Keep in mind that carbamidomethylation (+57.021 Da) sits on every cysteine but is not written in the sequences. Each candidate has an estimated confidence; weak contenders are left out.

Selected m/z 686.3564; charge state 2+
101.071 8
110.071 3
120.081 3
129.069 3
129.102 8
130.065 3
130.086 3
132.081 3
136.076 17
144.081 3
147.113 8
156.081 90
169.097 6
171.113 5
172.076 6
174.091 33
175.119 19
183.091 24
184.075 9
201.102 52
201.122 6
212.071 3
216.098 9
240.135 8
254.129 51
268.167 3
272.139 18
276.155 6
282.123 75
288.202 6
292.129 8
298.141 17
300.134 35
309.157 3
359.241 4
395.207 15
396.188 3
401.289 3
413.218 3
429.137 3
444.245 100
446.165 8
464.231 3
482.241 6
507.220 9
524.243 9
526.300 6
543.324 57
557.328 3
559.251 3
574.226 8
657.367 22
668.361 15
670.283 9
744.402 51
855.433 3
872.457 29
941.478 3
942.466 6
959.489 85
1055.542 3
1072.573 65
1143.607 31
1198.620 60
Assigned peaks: 959.489 is y9, 282.123 is b2-H2O, 1072.573 is y10, 543.324 is y5, 201.102 is a1, 744.402 is y7, 300.134 is b2, 1143.607 is y11, 872.457 is y8, 657.367 is y6, 175.119 is y1, 272.139 is a2, 395.207 is b3-H2O, 216.098 is int(SQ), 101.071 is immonium Q, 482.241 is b4-H2O, 942.466 is y9-NH3, 526.300 is y5-NH3, 201.122 is int(LS), 288.202 is y2, 359.241 is y3, 413.218 is b3, 855.433 is y8-NH3, 1055.542 is y10-NH3, 941.478 is y9-H2O
Peptide candidates:
#1 [+42.0106]-WALSQSNPSALR [likely, 70%]

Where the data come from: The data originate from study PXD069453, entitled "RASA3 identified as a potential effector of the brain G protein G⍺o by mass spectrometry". The sample material stems from Mus musculus. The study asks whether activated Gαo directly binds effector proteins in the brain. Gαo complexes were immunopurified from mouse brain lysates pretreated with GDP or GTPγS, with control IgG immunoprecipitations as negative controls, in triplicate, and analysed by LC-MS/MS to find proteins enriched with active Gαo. Recorded for this sample: material: whole brain lysate immunoprecipitate; treatment: anti-Gαo IP, GTPγS; dose: 100 µM nucleotide; extract: gel plug in-gel tryptic digest. Peptides were produced with trypsin as the protease. Which instrument? Q Exactive Plus.